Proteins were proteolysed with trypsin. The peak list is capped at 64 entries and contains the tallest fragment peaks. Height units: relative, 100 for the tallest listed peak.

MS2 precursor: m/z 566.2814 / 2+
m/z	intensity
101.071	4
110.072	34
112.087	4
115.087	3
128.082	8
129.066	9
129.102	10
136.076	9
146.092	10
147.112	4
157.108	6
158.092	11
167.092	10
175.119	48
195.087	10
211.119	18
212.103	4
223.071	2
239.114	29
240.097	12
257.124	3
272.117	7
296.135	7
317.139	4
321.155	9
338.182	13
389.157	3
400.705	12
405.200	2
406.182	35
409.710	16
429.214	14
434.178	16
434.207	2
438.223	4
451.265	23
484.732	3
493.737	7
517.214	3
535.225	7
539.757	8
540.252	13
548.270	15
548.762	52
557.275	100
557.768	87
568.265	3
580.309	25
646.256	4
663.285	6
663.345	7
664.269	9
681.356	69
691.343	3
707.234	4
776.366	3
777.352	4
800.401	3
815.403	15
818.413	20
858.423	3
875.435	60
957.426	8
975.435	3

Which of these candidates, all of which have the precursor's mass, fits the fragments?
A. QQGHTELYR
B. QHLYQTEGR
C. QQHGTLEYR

Candidate A, QQGHTELYR.

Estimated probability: 99%
Assigned peaks:
101.071 → a1
110.072 → imm(H)
112.087 → imm(R-NH3)
136.076 → imm(Y)
157.108 → y1-H2O
158.092 → y1-NH3
167.092 → int GH-CO
175.119 → y1
195.087 → int GH
239.114 → b2-H2O
240.097 → b2-NH3
257.124 → b2
296.135 → b3-H2O
321.155 → y2-NH3
338.182 → y2
400.705 → y6-H2O++
409.710 → y6++
429.214 → y7-H2O++
434.178 → b4-NH3
438.223 → y7++
451.265 → y3
493.737 → y8-NH3++
535.225 → b5-NH3
557.275 → precursor-H2O++
557.768 → precursor-NH3++
580.309 → y4
663.285 → b6-H2O
663.345 → y5-H2O
664.269 → b6-NH3
681.356 → y5
776.366 → b7-H2O
777.352 → b7-NH3
800.401 → y6-H2O
818.413 → y6
875.435 → y7